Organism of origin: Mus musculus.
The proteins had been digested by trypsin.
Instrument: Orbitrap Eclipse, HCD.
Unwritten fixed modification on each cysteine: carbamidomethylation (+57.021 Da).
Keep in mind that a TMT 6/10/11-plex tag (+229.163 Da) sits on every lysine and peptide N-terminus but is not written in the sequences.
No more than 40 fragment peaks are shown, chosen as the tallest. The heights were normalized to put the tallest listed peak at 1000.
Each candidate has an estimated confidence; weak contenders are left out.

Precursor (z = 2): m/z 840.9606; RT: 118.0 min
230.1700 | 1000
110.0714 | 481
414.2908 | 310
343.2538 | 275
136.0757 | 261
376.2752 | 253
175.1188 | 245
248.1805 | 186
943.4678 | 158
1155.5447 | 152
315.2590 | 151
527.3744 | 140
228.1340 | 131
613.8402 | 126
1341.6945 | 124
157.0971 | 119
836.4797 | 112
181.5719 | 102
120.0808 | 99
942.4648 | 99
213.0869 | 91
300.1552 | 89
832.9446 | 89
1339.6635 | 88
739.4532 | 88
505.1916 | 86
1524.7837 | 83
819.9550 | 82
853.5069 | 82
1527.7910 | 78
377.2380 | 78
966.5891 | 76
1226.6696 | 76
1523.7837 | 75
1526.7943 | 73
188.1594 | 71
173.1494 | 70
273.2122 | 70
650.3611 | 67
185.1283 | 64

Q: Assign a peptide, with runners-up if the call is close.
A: LALPDYEYLAQR - very high, 99%

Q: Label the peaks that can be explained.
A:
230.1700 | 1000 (whole tag)
110.0714 | 481 (?)
414.2908 | 310 (b2)
343.2538 | 275 (b1)
136.0757 | 261 (immonium Y)
376.2752 | 253 (?)
175.1188 | 245 (y1)
248.1805 | 186 (?)
943.4678 | 158 (?)
1155.5447 | 152 (?)
315.2590 | 151 (a1)
527.3744 | 140 (b3)
228.1340 | 131 (?)
613.8402 | 126 (?)
1341.6945 | 124 (?)
157.0971 | 119 (?)
836.4797 | 112 (?)
181.5719 | 102 (?)
120.0808 | 99 (?)
942.4648 | 99 (y7)
213.0869 | 91 (?)
300.1552 | 89 (?)
832.9446 | 89 (?)
1339.6635 | 88 (?)
739.4532 | 88 (b5)
505.1916 | 86 (int PDYE)
1524.7837 | 83 (?)
819.9550 | 82 (?)
853.5069 | 82 (?)
1527.7910 | 78 (?)
377.2380 | 78 (?)
966.5891 | 76 (?)
1226.6696 | 76 (?)
1523.7837 | 75 (?)
1526.7943 | 73 (?)
188.1594 | 71 (?)
173.1494 | 70 (?)
273.2122 | 70 (?)
650.3611 | 67 (y5)
185.1283 | 64 (?)

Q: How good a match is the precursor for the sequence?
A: The deviation from the calculated m/z of 840.9616 is -1.1 ppm.

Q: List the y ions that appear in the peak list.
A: y1, y5 and y7.